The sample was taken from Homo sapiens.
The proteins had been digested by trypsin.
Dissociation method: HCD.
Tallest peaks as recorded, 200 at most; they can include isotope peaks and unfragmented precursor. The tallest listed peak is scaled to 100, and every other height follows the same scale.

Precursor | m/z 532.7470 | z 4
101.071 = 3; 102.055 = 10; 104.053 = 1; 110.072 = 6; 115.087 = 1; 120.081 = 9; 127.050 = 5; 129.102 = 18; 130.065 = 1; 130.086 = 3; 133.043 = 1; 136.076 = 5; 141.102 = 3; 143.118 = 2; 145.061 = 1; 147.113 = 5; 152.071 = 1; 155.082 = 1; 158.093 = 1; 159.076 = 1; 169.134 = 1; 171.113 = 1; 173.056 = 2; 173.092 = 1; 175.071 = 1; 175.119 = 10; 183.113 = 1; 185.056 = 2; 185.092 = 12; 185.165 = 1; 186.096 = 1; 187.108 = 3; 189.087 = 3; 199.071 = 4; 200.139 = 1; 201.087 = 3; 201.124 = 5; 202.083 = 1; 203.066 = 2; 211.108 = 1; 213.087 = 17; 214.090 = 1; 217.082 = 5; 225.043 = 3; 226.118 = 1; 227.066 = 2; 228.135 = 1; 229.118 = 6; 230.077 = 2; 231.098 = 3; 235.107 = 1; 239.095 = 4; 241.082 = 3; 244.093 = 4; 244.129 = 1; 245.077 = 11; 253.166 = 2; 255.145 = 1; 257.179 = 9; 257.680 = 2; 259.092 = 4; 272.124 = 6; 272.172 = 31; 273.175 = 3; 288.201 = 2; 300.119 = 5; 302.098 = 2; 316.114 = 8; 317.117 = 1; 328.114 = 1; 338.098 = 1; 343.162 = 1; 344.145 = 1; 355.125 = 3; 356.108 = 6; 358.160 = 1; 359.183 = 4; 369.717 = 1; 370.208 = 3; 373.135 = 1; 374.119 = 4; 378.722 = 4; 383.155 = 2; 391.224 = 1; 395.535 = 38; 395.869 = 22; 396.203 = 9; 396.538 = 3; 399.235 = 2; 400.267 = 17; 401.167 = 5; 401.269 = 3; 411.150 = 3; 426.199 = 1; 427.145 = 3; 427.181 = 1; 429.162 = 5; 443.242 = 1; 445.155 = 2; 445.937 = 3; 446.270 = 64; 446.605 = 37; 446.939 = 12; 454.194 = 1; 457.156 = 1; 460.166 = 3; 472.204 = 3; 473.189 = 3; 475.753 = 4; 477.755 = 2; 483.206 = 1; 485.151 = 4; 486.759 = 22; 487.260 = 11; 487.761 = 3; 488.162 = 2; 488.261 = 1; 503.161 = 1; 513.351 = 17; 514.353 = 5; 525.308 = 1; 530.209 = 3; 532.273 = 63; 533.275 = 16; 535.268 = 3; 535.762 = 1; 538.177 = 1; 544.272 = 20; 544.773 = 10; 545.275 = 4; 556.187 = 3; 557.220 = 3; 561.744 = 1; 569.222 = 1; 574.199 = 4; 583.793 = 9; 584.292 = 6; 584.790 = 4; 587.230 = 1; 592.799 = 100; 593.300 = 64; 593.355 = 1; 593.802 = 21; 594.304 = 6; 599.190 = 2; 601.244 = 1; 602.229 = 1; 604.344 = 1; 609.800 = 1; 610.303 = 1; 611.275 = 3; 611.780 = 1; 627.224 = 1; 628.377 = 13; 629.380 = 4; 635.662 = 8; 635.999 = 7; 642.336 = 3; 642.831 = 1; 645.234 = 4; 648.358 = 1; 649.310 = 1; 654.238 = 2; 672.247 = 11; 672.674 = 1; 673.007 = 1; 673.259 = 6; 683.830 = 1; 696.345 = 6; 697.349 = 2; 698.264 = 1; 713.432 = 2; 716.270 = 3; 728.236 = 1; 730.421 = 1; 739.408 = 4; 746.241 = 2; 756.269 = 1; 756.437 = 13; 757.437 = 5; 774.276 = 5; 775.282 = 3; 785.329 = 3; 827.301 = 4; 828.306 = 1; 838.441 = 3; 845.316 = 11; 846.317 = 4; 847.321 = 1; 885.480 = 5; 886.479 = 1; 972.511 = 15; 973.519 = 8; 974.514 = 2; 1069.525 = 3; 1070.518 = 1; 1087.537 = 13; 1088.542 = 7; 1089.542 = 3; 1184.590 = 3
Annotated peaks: 175.119 [y1]; 272.172 [y2]; 400.267 [y3]; 513.351 [y4]; 257.179 [y4²⁺]; 628.377 [y5]; 756.437 [y6]; 378.722 [y6²⁺]; 885.480 [y7]; 443.242 [y7²⁺]; 972.511 [y8]; 486.759 [y8²⁺]; 1087.537 [y9]; 544.272 [y9²⁺]; 1184.590 [y10]; 592.799 [y10²⁺]; 395.535 [y10³⁺]; 642.336 [y11²⁺]; 173.056 [b2]; 272.124 [b3]; 401.167 [b4]; 530.209 [b5]; 645.234 [b6]; 774.276 [b7]; 845.316 [b8]; 158.093 [y1-NH3]; 255.145 [y2-NH3]; 739.408 [y6-NH3]; 369.717 [y6-H2O²⁺]; 370.208 [y6-NH3²⁺]; 477.755 [y8-H2O²⁺]; 1069.525 [y9-H2O]; 535.268 [y9-H2O²⁺]; 535.762 [y9-NH3²⁺]; 583.793 [y10-H2O²⁺]; 383.155 [b4-H2O]; 627.224 [b6-H2O]; 756.269 [b7-H2O]; 827.301 [b8-H2O]; 145.061 [a2]; 244.129 [a3]; 143.118 [int AV-CO]; 171.113 [int AV]; 173.092 [int EA-CO]; 175.071 [int DS-CO]; 185.056 [int DS-H2O]; 185.092 [int PD-CO]; 189.087 [int SE-CO]; 199.071 [int SE-H2O]; 201.087 [int EA]; 201.124 [int VE-CO]; 203.066 [int DS]; 211.108 [int VE-H2O]; 213.087 [int PD]; 217.082 [int SE]; 227.066 [int ED-H2O]; 229.118 [int VE]; 231.098 [int EE-CO]; 241.082 [int EE-H2O]; 244.093 [int QD]; 245.077 [int ED]; 259.092 [int EE]; 300.119 [int PDS]; 316.114 [int DEA]; 344.145 [int DVE]; 355.125 [int EQD-H2O]; 356.108 [int EED-H2O]; 358.160 [int VEE]; 373.135 [int EQD]; 374.119 [int EED]; 429.162 [int PDSE]; 445.155 [int EDEA]; 460.166 [int DSEQ]; 473.189 [int DVEE]; 503.161 [int EEDE]; 557.220 [int PDSEQ]; 672.247 [int PDSEQD]; 101.071 [Q immonium]; 102.055 [E immonium]; 186.096 [int PD-CO M+1]; 214.090 [int PD M+1]; 257.680 [y4²⁺ M+1]; 273.175 [y2 M+1]; 317.117 [int DEA M+1]; 395.869 [y10³⁺ M+1]; 396.203 [y10³⁺ M+2]; 396.538 [y10³⁺ M+3]; 401.269 [y3 M+1]; 487.260 [y8²⁺ M+1]; 487.761 [y8²⁺ M+2]; 488.261 [y8²⁺ M+3]; 514.353 [y4 M+1]; 544.773 [y9²⁺ M+1]; 545.275 [y9²⁺ M+2]; 584.292 [y10-H2O²⁺ M+1]; 584.790 [y10-H2O²⁺ M+2]; 593.300 [y10²⁺ M+1]; 593.802 [y10²⁺ M+2]; 594.304 [y10²⁺ M+3]; 629.380 [y5 M+1]; 757.437 [y6 M+1]; 775.282 [b7 M+1]; 828.306 [b8-H2O M+1]; 846.317 [b8 M+1]; 847.321 [b8 M+2]; 886.479 [y7 M+1]; 973.519 [y8 M+1]; 974.514 [y8 M+2]; 1088.542 [y9 M+1]; 1089.542 [y9 M+2]
Plausible peptides:
  GDVEEDEAVPDSEQDIKPR: confident, 99%
Modified residues: none | Monoisotopic mass: 2126.9604 Da | Share of listed intensity explained: 67% | Bond coverage: 17 of 18 | Protein match: Transportin-2 (TNPO2, O14787) | Location: 318-336 | Measured neutral mass: 2126.959 Da